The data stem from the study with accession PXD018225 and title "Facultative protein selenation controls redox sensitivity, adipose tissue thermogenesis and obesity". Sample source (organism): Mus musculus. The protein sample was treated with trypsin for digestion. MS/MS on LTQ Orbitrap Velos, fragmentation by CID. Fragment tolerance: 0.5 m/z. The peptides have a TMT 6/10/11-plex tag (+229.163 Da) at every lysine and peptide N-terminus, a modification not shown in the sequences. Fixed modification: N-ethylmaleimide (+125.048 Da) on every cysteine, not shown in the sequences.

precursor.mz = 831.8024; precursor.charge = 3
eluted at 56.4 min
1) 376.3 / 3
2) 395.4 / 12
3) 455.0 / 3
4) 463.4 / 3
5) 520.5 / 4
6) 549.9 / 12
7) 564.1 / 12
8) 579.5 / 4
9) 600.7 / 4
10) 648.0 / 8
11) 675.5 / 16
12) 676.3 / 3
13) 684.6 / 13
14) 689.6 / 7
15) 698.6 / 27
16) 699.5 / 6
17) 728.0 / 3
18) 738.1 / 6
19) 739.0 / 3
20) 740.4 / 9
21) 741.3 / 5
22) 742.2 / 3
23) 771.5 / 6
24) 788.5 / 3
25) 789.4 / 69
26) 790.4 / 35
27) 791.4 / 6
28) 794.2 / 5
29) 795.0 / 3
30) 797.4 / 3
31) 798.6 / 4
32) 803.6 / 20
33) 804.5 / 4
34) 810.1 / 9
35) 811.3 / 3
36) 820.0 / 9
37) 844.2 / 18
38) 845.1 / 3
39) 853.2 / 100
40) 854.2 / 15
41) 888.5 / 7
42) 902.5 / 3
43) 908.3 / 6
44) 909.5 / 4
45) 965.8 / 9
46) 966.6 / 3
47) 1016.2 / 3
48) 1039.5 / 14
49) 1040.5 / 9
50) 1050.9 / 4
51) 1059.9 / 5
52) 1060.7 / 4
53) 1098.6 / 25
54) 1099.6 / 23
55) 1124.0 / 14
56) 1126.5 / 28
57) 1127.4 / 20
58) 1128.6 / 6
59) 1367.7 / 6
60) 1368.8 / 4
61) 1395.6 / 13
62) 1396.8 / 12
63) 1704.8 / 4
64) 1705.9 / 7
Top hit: GPPTASPAMSPATPLVPGATSK (99%)
Modified residues: only the fixed ones
Calculated monoisotopic mass: 2492.3714 Da
Bonds covered: 10 of 21
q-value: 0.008
From protein: AMP deaminase 3 (Ampd3, O08739)
Marked peaks: 853.2: b16++, 789.4: y6, 790.4: y6 iso1, 1126.5: b10, 698.6: b13++, 1098.6: y9, 1127.4: b10 iso1, 803.6: b15++, 675.5: y12-H2O++, 1039.5: b9, 1395.6: b13, 684.6: y12++, 1396.8: b13 iso1, 549.9: y9++, 395.4: y6++, 820.0: y15-H2O++, 965.8: b19++, 740.4: b6, 1040.5: b9 iso1, 648.0: b12++, 888.5: y7, 771.5: y6-H2O, 1367.7: y12, 741.3: b6 iso1, 1368.8: y12 iso1, 1704.8: b16, 1016.2: b20++, 728.0: y13++, 376.3: y1